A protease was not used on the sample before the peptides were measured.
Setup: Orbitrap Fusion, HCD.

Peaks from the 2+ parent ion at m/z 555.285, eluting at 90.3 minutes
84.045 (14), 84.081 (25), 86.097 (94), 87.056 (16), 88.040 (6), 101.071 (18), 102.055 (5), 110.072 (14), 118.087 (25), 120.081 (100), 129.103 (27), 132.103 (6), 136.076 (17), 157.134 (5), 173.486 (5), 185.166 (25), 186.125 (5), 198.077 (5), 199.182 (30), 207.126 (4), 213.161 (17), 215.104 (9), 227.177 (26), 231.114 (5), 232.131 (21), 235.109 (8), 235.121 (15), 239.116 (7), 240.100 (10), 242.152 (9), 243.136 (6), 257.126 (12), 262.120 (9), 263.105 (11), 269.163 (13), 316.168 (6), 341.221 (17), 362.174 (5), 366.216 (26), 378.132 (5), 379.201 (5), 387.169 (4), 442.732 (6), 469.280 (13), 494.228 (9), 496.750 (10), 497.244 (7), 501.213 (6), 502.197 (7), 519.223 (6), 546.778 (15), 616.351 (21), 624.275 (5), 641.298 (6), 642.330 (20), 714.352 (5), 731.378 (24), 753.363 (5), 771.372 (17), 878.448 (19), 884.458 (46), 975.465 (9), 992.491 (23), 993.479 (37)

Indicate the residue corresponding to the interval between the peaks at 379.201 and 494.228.
With a residue mass of 115.027, aspartate (D) matches the gap of 115.027.

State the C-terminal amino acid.
That is valine (V).

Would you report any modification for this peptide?
Negative.

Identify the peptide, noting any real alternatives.
1) VLQQFDFNV [99%]

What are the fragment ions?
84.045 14 imm. Q-NH3
84.081 25 ?
86.097 94 imm. L/I
87.056 16 imm. N
88.040 6 imm. D
101.071 18 imm. Q
102.055 5 ?
110.072 14 ?
118.087 25 y_1
120.081 100 imm. F
129.103 27 ?
132.103 6 ?
136.076 17 ?
157.134 5 ?
173.486 5 ?
185.166 25 a_2
186.125 5 ?
198.077 5 ?
199.182 30 ?
207.126 4 ?
213.161 17 b_2
215.104 9 y_2-NH3
227.177 26 ?
231.114 5 ?
232.131 21 y_2
235.109 8 int. FD-CO
235.121 15 ?
239.116 7 ?
240.100 10 ?
242.152 9 int. LQ
243.136 6 ?
257.126 12 int. QQ
262.120 9 int. FN
263.105 11 int. FD
269.163 13 ?
316.168 6 ?
341.221 17 b_3
362.174 5 y_3-NH3
366.216 26 ?
378.132 5 ?
379.201 5 y_3
387.169 4 ?
442.732 6 ?
469.280 13 b_4
494.228 9 y_4
496.750 10 ?
497.244 7 ?
501.213 6 ?
502.197 7 ?
519.223 6 int. QQFD
546.778 15 precursor-NH3(2+)
616.351 21 b_5
624.275 5 y_5-NH3
641.298 6 y_5
642.330 20 ?
714.352 5 b_6-NH3
731.378 24 b_6
753.363 5 ?
771.372 17 ?
878.448 19 b_7
884.458 46 ?
975.465 9 b_8-NH3
992.491 23 b_8
993.479 37 y_8-NH3
Probable co-eluting peptide: LLLEFEPHL, charge 2, m/z 555.81; its peaks: y_1 132.10, b_2 227.18, y_2 269.16, y_3 366.22, y_5 642.33, y_6 771.37, y_7 884.46